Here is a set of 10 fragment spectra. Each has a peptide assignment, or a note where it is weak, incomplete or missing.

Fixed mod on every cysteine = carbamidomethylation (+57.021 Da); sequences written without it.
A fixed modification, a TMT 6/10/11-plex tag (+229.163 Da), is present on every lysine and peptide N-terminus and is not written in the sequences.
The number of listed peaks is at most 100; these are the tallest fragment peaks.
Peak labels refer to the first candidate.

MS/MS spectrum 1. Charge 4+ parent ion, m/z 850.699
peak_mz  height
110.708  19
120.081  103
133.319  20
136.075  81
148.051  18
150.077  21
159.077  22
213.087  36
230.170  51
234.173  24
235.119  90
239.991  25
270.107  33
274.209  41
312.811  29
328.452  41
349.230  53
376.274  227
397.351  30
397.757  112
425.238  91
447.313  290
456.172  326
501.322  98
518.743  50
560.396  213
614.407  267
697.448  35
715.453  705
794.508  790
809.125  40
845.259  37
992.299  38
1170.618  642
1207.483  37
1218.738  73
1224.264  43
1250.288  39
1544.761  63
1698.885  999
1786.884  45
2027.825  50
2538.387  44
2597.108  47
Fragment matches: y(1) +K at 376.274, y(2) +A at 447.313, y(3) +L at 560.396, y(4) +H at 697.448, y(4)(2+) at 349.230, y(5) +P at 794.508, y(5)(2+) at 397.757, y(9) at 1218.738, b(3) +LGT at 501.322, b(4) +I at 614.407, b(5) +T at 715.453, b(10) at 1170.618, internal GT at 159.077, internal PD at 213.087, internal PH at 235.119, internal PDG at 270.107, internal PVLD at 425.238, internal PDGAD at 456.172, imm(F) at 120.081, imm(Y) at 136.075, cleaved tag at 230.170
Leading candidate: LGTITPDGADVYSFQEEEPVLDPHLAK, 0.90
Mods: only the fixed ones
Neutral mass: 3398.767 Da

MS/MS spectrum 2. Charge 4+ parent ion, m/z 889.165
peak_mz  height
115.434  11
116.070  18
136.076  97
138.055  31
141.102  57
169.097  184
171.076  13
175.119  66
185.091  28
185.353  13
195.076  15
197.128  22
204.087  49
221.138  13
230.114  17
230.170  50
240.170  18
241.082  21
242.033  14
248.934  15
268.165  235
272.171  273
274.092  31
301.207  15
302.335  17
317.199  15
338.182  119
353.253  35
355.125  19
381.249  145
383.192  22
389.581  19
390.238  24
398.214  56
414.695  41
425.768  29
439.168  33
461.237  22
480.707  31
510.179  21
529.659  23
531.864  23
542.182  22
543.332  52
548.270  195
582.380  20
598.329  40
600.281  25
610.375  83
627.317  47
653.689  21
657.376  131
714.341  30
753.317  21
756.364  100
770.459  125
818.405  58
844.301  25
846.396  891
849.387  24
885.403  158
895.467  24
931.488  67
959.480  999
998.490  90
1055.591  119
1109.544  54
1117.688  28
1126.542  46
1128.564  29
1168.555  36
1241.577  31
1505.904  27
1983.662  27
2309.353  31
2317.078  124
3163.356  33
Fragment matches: y(1) +R at 175.119, y(2) +P at 272.171, y(3) +S(+79.97) at 439.168, b(1) +A at 301.207, b(2) +C at 461.237, b(3) +S at 548.270, b(6) +PSN at 846.396, b(7) +I at 959.480, y(4)-H3PO4 at 398.214, y(7)-H3PO4 at 756.364, y(8)-H3PO4 at 885.403, y(9)-H3PO4 at 998.490, y(11)-H3PO4 at 1126.542, y(12)-H3PO4 at 1241.577, b(4)-H2O at 627.317, b(5)-H2O at 714.341, a(6) at 818.405, a(7) at 931.488, internal PA-CO at 141.102, internal PA at 169.097, internal SP at 185.091, internal TQ at 230.114, internal PAV at 268.165, internal IPAV at 381.249, cleaved tag at 230.170
Leading candidate: ACSPSNIPAVIITDMGTQEDGALEETQGS(+79.97)PR, 0.90
Mods: phosphorylation on S29
Neutral mass: 3552.631 Da

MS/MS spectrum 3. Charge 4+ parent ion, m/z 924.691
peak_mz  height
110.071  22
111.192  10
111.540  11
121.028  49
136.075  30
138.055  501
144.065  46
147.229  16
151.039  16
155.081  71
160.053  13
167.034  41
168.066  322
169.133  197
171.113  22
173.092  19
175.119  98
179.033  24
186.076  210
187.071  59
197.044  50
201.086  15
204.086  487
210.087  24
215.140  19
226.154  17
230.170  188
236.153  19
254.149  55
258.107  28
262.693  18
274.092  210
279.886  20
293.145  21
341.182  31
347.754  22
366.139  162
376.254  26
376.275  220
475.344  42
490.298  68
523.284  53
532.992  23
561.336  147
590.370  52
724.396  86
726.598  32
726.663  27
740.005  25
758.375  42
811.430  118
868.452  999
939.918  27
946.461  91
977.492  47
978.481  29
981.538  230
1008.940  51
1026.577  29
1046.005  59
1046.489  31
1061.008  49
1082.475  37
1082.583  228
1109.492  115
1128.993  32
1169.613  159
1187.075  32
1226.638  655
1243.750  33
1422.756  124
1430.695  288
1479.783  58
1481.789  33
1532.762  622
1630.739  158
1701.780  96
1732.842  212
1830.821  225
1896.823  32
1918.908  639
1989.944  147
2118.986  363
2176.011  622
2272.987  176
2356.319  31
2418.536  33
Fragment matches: y(1) +R at 175.119, y(4) +TLT at 490.298, y(5) +A at 561.336, y(6) +Y at 724.396, y(7) +S at 811.430, y(8) +G at 868.452, y(9) +L at 981.538, y(10) +T at 1082.583, y(11) +S at 1169.613, y(12) +G at 1226.638, y(14) +PV at 1422.756, y(15) +G at 1479.783, b(13) at 1630.739, b(14) +A at 1701.780, b(15) +E at 1830.821, b(17)(2+) +GE at 1008.940, b(3)-H3PO4 at 523.284, b(13)-H3PO4 at 1532.762, b(15)-H3PO4 at 1732.842, b(17)-H3PO4 at 1918.908, b(18)-H3PO4 at 1989.944, b(19)-H3PO4 at 2118.986, b(20)-H3PO4 at 2176.011, b(20)-NH3(2+) at 1128.993, internal PG at 155.081, internal LG at 171.113, internal AT at 173.092, internal EG at 187.071, internal AE at 201.086, internal TL at 215.140, internal GPV at 254.149, internal AEG at 258.107, internal PVGS at 341.182, imm(H) at 110.071, imm(Y) at 136.075, cleaved tag at 230.170
Leading candidate: S(+79.97)HSLSRPGPTEGDAEGEAEGPVGSTLGSYATLTR, 0.60 / SHS(+79.97)LSRPGPTEGDAEGEAEGPVGSTLGSYATLTR, 0.25 / SHSLS(+79.97)RPGPTEGDAEGEAEGPVGSTLGSYATLTR, 0.05
Neutral mass: 3694.735 Da

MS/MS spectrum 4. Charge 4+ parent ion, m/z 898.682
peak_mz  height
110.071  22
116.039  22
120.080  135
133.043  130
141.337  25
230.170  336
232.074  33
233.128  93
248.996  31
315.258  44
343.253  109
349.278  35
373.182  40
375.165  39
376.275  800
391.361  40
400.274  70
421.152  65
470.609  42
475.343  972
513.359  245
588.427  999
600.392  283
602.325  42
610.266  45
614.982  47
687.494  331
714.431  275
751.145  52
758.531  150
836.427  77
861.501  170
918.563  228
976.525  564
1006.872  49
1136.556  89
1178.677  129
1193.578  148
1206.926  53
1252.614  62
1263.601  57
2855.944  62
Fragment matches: y(1) +K at 376.275, y(2) +V at 475.343, y(3) +L at 588.427, y(4) +V at 687.494, y(5) +A at 758.531, y(6) +C at 918.563, y(8) +PY at 1178.677, b(1) +I at 343.253, b(2) +G at 400.274, b(3) +L at 513.359, b(4) +S at 600.392, b(5) +N at 714.431, b(6) +F at 861.501, b(7) +D at 976.525, b(8) +C at 1136.556, b(9) +G at 1193.578, a(1) at 315.258, internal CA at 232.074, internal NPY at 375.165, internal PYC at 421.152, imm(F) at 120.080, imm(C(cam)) at 133.043, cleaved tag at 230.170
Leading candidate: IGLSNFDCGSCQSCQGEAVNPYCAVLVK, 0.99
Mods: only the fixed ones
Neutral mass: 3590.699 Da

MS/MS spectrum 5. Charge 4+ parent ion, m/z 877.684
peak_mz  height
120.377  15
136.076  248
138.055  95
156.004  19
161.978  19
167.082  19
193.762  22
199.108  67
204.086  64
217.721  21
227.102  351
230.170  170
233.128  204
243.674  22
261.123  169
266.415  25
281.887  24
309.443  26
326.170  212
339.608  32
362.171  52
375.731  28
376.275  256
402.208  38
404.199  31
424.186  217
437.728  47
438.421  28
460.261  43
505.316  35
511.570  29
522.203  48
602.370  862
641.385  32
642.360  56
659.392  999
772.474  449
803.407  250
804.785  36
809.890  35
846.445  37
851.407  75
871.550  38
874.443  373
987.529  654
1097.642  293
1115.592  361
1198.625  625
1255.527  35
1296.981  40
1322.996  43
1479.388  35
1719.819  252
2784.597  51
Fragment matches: y(1) +K at 376.275, y(2) +E at 505.316, y(3) +P at 602.370, y(4) +G at 659.392, y(5) +L at 772.474, y(6) +V at 871.550, y(8) +PE at 1097.642, b(2) +ET at 460.261, b(5) +TQN at 803.407, b(6) +A at 874.443, b(7) +L at 987.529, b(8) +Q at 1115.592, y(4)-H2O at 641.385, y(4)-NH3 at 642.360, b(9)-H3PO4 at 1198.625, b(13)-H3PO4 at 1719.819, a(6) at 846.445, internal TP at 199.108, internal PE at 227.102, internal PY-CO at 233.128, internal PY at 261.123, internal PEV at 326.170, internal YTP at 362.171, internal PYY at 424.186, internal PCYT at 522.203, imm(Y) at 136.076, cleaved tag at 230.170
Leading candidate: ETTQNALQT(+79.97)PCYTPYYVAPEVLGPEK, 0.60 / ETTQNALQTPCYT(+79.97)PYYVAPEVLGPEK, 0.25 / ETTQNALQTPCYTPY(+79.97)YVAPEVLGPEK, 0.05 / ETTQNALQTPCYTPYY(+79.97)VAPEVLGPEK, 0.05
Neutral mass: 3506.707 Da

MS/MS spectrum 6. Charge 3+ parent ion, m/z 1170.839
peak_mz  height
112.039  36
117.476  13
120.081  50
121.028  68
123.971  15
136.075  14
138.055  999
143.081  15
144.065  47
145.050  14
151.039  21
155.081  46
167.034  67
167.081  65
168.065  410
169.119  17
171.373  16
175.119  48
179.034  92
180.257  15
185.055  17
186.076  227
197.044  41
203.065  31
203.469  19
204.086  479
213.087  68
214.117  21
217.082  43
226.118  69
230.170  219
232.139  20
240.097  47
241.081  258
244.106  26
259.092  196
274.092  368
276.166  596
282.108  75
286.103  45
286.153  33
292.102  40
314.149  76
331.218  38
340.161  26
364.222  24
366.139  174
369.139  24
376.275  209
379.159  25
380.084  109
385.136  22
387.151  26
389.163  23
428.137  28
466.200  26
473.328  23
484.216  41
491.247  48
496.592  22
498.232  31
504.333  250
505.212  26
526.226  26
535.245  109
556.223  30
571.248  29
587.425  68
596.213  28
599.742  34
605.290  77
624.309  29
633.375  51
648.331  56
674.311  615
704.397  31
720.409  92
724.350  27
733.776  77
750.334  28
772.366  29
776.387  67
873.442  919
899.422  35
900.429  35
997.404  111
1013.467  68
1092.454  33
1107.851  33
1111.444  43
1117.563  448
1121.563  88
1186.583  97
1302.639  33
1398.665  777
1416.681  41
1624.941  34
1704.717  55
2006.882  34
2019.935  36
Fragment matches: y(1) +R at 175.119, y(2) +T at 276.166, y(5) +GSD at 535.245, y(6) +L at 648.331, y(8) +GA at 776.387, y(9) +P at 873.442, y(11) +PF at 1117.563, b(1) +T at 331.218, b(2) +C at 491.247, b(3) +N at 605.290, b(6) +S(+79.97)PQ at 997.404, b(7) +N at 1111.444, y(12)-H3PO4 at 1186.583, y(14)-H3PO4 at 1398.665, b(4)-H3PO4 at 674.311, b(6)-H3PO4 at 899.422, b(7)-H3PO4 at 1013.467, b(14)-H3PO4 at 1704.717, internal PGA at 226.118, internal PQN at 340.161, internal PDS(+79.97) at 380.084, imm(F) at 120.081, cleaved tag at 230.170, b(6)-H3PO4+i at 900.429
Leading candidate: TCNS(+79.97)PQNSTDSVSDIVPDS(+79.97)PFPGALGSDTR, 0.99
Mods: phosphorylation on S4 and phosphorylation on S19
Neutral mass: 3509.495 Da

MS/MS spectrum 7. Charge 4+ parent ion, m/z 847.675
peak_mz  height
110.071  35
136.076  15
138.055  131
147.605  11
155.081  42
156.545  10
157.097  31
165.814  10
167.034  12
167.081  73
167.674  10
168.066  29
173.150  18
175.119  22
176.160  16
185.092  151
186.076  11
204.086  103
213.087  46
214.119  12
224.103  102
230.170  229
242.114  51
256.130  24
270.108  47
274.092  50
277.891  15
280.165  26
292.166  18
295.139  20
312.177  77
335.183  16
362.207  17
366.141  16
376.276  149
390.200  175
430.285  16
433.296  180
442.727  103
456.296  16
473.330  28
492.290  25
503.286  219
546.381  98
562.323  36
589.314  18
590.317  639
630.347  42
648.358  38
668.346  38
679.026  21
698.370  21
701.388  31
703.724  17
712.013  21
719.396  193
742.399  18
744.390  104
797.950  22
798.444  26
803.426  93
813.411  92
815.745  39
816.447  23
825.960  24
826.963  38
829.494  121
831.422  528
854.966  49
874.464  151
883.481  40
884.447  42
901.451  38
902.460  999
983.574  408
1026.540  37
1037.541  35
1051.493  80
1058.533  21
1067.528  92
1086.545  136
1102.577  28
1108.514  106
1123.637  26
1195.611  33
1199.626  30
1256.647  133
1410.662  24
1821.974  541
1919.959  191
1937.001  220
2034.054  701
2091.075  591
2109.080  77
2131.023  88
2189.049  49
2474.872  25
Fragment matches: y(1) +K at 376.276, y(2) +G at 433.296, y(3) +L at 546.381, y(6) +PGE at 829.494, y(8) +PG at 983.574, y(8)(2+) at 492.290, y(19) at 1919.959, y(22) +GPD at 2189.049, b(1) +C at 390.200, b(2) +L at 503.286, b(3) +S at 590.317, b(5) +PG at 744.390, b(6) +S at 831.422, b(7) +A at 902.460, b(9) +PS at 1086.545, b(10) +L at 1199.626, b(11) +G at 1256.647, y(10)-H3PO4 at 1123.637, y(16)-H3PO4(2+) at 825.960, y(19)-H3PO4 at 1821.974, y(20)-H3PO4 at 1937.001, y(21)-H3PO4 at 2034.054, y(22)-H3PO4 at 2091.075, y(23)-H3PO4(2+) at 1102.577, b(6)-H2O at 813.411, b(7)-H2O at 884.447, a(1) at 362.207, a(3) at 562.323, a(6) at 803.426, a(7) at 874.464, internal PG at 155.081, internal SP-CO at 157.097, internal SP-H2O at 167.081, internal SP at 185.092, internal PD at 213.087, internal SPG-H2O at 224.103, internal SPG at 242.114, internal SAP at 256.130, internal GPD at 270.108, cleaved tag at 230.170
Leading candidate: CLSPGSAPSLGPDGGGGGSGLRAS(+79.97)PGPGELGK, 0.90 / CLSPGSAPSLGPDGGGGGS(+79.97)GLRASPGPGELGK, 0.10
Mods: phosphorylation on S24
Neutral mass: 3386.671 Da

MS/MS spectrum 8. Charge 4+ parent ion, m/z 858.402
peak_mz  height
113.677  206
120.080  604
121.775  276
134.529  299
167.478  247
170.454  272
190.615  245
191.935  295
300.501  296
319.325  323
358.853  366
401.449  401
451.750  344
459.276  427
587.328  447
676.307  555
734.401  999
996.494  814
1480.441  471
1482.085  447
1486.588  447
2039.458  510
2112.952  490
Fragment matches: y(6) at 676.307, b(2) +TQ at 459.276, b(3) +Q at 587.328, b(4) +F at 734.401, b(6) +FD at 996.494, imm(F) at 120.080
Leading candidate: TQQFFDEMADPDLLEESSSLLEPSEMGR, 0.60 / none of these, 0.40
Neutral mass: 3429.579 Da

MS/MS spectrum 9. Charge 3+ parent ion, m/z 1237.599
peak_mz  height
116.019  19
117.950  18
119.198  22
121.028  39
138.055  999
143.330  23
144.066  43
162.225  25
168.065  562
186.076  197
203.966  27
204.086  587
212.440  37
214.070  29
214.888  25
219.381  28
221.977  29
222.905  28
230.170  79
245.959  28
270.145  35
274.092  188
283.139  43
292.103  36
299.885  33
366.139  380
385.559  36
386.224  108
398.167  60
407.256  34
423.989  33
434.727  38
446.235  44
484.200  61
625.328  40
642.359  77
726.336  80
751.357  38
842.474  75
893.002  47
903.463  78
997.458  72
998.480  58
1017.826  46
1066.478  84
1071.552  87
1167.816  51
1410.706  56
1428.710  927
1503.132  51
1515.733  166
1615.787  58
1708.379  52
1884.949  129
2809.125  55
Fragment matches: y(4) at 446.235, y(6) +PV at 642.359, y(8) +IS at 842.474, y(11) +GGD at 1071.552, y(14) +PPY at 1428.710, y(15) +S at 1515.733, b(2) +SS(+79.97) at 484.200, b(5) +PGL at 751.357, y(6)-NH3 at 625.328, y(14)-H2O at 1410.706, b(2)-H3PO4 at 386.224, b(7)-H2O at 997.458, internal PTA at 270.145, internal PGQ at 283.139, internal PGQD at 398.167, cleaved tag at 230.170
Leading candidate: SS(+79.97)PGLYTSPGQDSLQPTAVSPPYGGDISPVSPSR, 0.45 / S(+79.97)SPGLYTSPGQDSLQPTAVSPPYGGDISPVSPSR, 0.15 / none of these, 0.40
Neutral mass: 3709.775 Da

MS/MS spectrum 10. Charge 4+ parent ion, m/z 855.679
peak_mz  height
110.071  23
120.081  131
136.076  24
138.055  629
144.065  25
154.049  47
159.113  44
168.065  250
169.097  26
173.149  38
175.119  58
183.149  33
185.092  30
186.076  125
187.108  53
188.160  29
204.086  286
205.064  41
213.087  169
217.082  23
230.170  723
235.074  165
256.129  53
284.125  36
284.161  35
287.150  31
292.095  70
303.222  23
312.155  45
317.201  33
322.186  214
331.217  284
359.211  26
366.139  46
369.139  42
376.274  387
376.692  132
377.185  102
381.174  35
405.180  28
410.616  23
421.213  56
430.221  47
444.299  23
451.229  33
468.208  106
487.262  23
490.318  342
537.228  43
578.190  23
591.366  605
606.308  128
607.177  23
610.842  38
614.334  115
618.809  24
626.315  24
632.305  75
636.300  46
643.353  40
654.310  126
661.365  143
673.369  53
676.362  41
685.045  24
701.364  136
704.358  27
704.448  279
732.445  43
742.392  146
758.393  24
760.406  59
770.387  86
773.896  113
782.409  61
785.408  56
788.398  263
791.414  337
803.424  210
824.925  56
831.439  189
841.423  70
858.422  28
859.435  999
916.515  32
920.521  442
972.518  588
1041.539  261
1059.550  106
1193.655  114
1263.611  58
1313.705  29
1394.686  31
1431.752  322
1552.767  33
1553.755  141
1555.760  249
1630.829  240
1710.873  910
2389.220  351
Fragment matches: y(1) +K at 376.274, y(2) +N at 490.318, y(3) +T at 591.366, y(4) +L at 704.448, y(6) +SE at 920.521, y(9) +SSV at 1193.655, b(1) +T at 331.217, b(4) +PGE at 614.334, b(5) +S at 701.364, b(6) +S at 788.398, b(7) +A at 859.435, b(8) +I at 972.518, b(9) +S at 1059.550, b(11) +M(+15.99)G at 1263.611, y(25)-H2O(2+) at 1394.686, b(6)-H2O at 770.387, b(7)-H2O at 841.423, b(9)-H2O at 1041.539, a(1) at 303.222, a(5) at 673.369, a(6) at 760.406, a(7) at 831.439, internal PGE at 284.125, internal SM(+15.99)G at 292.095, internal PDV at 312.155, internal ISM(+15.99)G at 405.180, cleaved tag at 230.170
Leading candidate: TPGESSAISM(+15.99)GIVSVSS(+79.97)PDVSSVSELTNK, 0.70 / TPGESSAISM(+15.99)GIVSVS(+79.97)SPDVSSVSELTNK, 0.15 / TPGESSAISM(+15.99)GIVS(+79.97)VSSPDVSSVSELTNK, 0.10
Neutral mass: 3418.687 Da

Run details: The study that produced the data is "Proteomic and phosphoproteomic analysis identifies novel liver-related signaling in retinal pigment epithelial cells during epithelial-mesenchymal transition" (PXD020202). This one is from Homo sapiens. The protease here was trypsin. The measurements were made on Q Exactive. Charge deconvolution was applied to those fragments whose charge was readable.